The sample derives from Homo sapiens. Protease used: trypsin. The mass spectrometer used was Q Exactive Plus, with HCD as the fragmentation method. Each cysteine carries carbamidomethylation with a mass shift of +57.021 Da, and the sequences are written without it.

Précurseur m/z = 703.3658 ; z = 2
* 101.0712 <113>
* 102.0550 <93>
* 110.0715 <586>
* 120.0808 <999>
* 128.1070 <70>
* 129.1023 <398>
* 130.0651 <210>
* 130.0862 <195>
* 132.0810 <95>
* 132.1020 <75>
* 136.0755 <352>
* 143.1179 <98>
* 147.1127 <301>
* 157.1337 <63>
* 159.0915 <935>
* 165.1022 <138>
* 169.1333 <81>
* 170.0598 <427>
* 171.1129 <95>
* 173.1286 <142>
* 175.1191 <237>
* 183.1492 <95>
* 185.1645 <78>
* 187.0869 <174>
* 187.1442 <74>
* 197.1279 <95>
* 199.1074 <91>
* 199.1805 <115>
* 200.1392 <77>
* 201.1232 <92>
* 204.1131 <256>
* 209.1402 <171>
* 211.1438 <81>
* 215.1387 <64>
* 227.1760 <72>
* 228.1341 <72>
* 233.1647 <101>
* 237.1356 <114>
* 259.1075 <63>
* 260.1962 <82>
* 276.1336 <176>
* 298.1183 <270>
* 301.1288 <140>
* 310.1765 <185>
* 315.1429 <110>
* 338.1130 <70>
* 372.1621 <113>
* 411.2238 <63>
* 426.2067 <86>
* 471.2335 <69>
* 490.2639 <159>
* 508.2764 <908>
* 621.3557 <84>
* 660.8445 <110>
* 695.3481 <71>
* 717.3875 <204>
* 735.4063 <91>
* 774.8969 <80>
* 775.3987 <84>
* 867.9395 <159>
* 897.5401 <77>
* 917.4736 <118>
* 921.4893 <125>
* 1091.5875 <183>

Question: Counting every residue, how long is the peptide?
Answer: A total of 11 residues.

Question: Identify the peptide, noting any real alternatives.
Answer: WQGLWNIPTYK, probability 99%

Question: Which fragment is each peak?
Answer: 101.0712 is imm. Q, 129.1023 is y1-H2O, 130.0862 is y1-NH3, 136.0755 is imm. Y, 147.1127 is y1, 159.0915 is imm. W, 298.1183 is b2-NH3, 310.1765 is y2, 315.1429 is b2, 372.1621 is b3, 411.2238 is y3, 471.2335 is internal GLWN, 490.2639 is y4-H2O, 508.2764 is y4, 621.3557 is y5, 717.3875 is y6-H2O, 735.4063 is y6, 921.4893 is y7, 1091.5875 is y9

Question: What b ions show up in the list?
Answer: b2 and b3.

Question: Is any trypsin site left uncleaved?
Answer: The peptide contains none.

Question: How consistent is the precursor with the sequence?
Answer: Using the theoretical m/z of 703.3668, one obtains an error of -1.4 ppm.

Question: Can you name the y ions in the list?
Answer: y1, y2, y3, y4, y5, y6, y7 and y9.